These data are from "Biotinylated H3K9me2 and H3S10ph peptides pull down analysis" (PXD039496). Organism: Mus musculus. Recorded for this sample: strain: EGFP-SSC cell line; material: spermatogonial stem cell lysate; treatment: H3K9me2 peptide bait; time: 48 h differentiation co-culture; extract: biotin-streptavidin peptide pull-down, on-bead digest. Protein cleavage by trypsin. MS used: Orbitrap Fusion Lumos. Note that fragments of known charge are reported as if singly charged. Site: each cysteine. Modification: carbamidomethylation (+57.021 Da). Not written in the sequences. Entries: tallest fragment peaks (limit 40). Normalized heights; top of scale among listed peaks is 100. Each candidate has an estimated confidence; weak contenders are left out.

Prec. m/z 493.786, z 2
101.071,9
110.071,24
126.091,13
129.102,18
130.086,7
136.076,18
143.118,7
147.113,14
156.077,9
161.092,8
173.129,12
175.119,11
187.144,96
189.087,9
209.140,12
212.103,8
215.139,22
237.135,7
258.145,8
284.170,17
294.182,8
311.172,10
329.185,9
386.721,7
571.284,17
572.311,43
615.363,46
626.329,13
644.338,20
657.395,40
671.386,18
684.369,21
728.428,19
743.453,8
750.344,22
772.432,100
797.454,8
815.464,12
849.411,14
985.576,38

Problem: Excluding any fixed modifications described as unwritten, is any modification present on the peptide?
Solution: No, nothing to report.

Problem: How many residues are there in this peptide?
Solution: Residues: 9.

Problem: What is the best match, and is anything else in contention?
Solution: TITVGRPDK (very strong, 98%)

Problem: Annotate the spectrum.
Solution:
| m/z | ion |
|---|---|
| 129.10 | y1-18 |
| 130.09 | y1-17 |
| 147.11 | y1 |
| 187.14 | a2 |
| 215.14 | b2 |
| 258.15 | internal TVG |
| 386.72 | y7(2+) |
| 572.31 | y5 |
| 671.39 | y6 |
| 772.43 | y7 |

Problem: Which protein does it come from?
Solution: Splicing factor, arginine/serine-rich 19 (Scaf1, Q5U4C3), residues 661 to 669.

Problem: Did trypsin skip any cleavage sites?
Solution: No missed cleavages.